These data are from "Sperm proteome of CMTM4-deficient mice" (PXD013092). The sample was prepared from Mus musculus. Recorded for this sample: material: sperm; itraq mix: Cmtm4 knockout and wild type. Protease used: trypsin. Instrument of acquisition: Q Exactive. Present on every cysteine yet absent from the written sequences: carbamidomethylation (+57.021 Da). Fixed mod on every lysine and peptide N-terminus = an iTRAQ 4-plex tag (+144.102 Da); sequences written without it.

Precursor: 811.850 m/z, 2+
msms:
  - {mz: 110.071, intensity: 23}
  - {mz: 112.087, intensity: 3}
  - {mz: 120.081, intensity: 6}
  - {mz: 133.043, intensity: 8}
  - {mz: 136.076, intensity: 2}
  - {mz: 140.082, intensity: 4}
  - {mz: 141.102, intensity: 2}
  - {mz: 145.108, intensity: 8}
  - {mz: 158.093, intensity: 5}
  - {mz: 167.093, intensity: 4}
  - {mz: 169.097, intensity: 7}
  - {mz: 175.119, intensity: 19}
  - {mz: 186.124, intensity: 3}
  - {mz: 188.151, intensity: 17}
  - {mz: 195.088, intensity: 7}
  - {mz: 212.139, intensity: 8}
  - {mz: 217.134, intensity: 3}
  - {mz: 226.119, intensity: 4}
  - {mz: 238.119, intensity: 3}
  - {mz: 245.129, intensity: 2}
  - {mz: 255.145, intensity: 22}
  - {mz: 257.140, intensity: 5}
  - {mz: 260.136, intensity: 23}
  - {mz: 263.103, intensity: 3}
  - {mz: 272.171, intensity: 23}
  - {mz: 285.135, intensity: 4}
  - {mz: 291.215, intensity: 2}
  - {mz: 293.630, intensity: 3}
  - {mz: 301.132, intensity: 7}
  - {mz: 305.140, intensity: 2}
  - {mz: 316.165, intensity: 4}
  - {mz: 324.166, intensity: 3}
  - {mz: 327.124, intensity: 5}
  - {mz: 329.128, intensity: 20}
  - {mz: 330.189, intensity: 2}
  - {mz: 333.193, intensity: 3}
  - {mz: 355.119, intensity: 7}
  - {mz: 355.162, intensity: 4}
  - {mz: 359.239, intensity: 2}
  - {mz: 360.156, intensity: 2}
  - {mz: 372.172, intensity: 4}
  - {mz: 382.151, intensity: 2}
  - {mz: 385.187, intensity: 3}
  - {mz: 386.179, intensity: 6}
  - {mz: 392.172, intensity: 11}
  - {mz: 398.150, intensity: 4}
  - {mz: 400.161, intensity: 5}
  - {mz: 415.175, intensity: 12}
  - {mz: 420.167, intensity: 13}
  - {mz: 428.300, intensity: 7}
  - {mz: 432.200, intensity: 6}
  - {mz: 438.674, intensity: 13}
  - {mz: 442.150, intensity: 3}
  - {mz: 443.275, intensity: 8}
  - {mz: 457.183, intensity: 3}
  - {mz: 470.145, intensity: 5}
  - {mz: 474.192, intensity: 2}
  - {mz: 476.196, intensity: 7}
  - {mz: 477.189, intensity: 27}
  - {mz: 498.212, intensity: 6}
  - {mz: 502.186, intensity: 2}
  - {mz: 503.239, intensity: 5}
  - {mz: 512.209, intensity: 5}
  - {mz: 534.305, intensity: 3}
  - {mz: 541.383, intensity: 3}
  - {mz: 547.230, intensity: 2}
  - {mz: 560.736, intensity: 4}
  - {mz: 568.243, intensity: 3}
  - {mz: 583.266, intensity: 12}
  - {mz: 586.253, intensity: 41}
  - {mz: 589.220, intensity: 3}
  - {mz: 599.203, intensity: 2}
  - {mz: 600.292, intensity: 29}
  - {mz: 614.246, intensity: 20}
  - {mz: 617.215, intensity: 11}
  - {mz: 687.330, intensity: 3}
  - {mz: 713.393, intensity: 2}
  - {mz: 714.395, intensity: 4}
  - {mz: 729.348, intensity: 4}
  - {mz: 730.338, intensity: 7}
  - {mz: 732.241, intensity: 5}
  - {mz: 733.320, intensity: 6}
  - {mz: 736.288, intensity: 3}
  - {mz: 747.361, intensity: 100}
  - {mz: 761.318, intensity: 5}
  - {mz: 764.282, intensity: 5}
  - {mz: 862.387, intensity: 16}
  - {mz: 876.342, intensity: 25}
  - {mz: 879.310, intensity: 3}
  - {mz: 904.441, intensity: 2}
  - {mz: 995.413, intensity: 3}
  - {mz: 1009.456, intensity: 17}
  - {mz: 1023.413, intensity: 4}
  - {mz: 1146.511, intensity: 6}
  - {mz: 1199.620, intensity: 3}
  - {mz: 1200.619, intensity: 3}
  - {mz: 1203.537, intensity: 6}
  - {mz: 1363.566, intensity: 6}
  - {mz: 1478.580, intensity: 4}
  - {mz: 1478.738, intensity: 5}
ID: DCGHFDFPACPR [very high]
Modified residues: only the fixed ones | Matched intensity: 76% | Bond coverage: 11 of 11 | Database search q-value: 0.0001 | Neutral mass: 1621.685 Da | Specificity: one end was not made by the enzyme | Order not fixed by the main ion series: none
Marked peaks:
110.071: H immonium
112.087: R-NH3 immonium
120.081: F immonium
133.043: C(cam) immonium
141.102: int PA-CO
145.108: intact tag
158.093: y1-NH3
167.093: int GH-CO
169.097: int PA
175.119: y1
195.088: int GH
217.134: int FP-CO
245.129: int FP
255.145: y2-NH3
257.140: int HF-CO
260.136: b1
263.103: int FD
272.171: y2
285.135: int HF
316.165: int FPA
329.128: int PAC
355.119: int CGH
360.156: int DFP
392.172: a2
400.161: int HFD
415.175: y3-NH3
420.167: b2
432.200: y3
438.674: b6++
457.183: int GHFD
476.196: int FPAC
477.189: b3
502.186: int CGHF
503.239: y4
512.209: b7++
547.230: int HFDF
560.736: b8++
583.266: y5-NH3
586.253: a4
600.292: y5
614.246: b4
730.338: y6-NH3
733.320: a5
747.361: y6
761.318: b5
862.387: y7
876.342: b6
995.413: a7
1009.456: y8
1023.413: b7
1146.511: y9
1203.537: y10
1363.566: y11